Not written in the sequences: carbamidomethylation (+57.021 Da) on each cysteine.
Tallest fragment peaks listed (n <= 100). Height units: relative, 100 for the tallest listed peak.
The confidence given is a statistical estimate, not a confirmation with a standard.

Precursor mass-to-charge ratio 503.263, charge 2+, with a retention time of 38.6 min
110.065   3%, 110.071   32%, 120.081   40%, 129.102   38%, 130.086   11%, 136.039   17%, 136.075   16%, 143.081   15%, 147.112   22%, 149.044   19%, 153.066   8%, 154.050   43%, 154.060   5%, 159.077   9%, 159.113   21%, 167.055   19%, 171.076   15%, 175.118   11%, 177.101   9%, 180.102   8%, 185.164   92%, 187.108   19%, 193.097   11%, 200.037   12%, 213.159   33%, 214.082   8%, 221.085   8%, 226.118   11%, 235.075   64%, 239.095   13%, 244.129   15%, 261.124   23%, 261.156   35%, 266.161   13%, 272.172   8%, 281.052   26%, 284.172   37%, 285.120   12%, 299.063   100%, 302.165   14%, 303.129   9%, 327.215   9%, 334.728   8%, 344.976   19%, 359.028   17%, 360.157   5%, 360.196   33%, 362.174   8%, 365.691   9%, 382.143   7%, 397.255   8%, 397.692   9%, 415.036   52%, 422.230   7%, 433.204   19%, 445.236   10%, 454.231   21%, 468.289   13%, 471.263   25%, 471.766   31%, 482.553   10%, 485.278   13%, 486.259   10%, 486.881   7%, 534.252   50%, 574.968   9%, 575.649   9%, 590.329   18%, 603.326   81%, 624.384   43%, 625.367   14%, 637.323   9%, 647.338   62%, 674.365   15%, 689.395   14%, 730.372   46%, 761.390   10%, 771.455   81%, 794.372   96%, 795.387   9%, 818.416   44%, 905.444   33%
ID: SM(ox)FGVAIHK
Confidence: confident
Close rivals: none
Mods: oxidation on M2
Formula: C45H72N12O12S
Monoisotopic mass: 1004.5113 Da
Intensity explained: 23%
Cleavages seen: 6 of 8
Protein's organism: Mus musculus
Precursor neutral mass: 1004.511 Da
Residues whose order the peaks leave open: S1-M2, G4-V5
Marked peaks: immonium H (110.071) | immonium F (120.081) | y1-H2O (129.102) | y1-NH3 (130.086) | y1 (147.112) | b2-CH4SO (171.076) | b2 (235.075) | y2-H2O (266.161) | y2 (284.172) | b3 (382.143) | y3 (397.255) | y4 (468.289) | precursor-CH4SO²⁺ (471.263) | y6 (624.384) | y7 (771.455)

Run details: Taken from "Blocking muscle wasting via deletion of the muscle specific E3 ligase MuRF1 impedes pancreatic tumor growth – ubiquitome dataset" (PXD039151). The sample originates from Mus musculus. Conditions of this sample: material: tibialis anterior muscle (pooled); extract: diGly (K-ε-GG) ubiquitin remnant peptide enrichment. Protein cleavage by trypsin. The instrument in this experiment was Orbitrap Fusion Lumos; ions were fragmented by HCD.